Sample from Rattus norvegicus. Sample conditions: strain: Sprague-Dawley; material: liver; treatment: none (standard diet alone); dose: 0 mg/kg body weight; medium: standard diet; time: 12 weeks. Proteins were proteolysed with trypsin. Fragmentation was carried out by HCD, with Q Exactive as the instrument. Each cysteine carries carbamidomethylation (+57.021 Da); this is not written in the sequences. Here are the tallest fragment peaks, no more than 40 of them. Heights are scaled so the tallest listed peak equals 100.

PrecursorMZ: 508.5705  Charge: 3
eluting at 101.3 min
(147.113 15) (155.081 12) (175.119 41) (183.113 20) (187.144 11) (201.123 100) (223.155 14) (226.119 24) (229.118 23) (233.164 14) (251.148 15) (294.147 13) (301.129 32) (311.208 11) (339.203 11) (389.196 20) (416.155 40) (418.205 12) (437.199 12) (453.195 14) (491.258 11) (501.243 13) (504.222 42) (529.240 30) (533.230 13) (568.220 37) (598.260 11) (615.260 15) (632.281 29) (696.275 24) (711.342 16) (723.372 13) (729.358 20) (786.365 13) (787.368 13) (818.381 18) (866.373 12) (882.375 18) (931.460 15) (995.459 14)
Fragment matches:
y1: 175.12
a2: 201.12
int. HI-CO: 223.16
b2: 229.12
int. HI: 251.15
int. YH: 301.13
y3-CH4SO: 389.20
int. DYH: 416.16
y3: 453.20
a4: 501.24
y4-CH4SO: 504.22
b4: 529.24
y4: 568.22
y5-CH4SO: 632.28
y5: 696.28
b6-H2O: 711.34
b6: 729.36
y7-CH4SO: 818.38
y7: 882.38
y8-CH4SO: 931.46
y8: 995.46
Likeliest peptide: LDYHISVQDMM(ox)R
Match confidence: 55%
Other candidates: LDYHISVQDM(ox)MR (prob. 45%)
The site of the modification is ambiguous.
Source protein: ATP synthase peripheral stalk subunit b, mitochondrial (Atp5pb, P19511); Residues: 197-208; Organism: Rattus norvegicus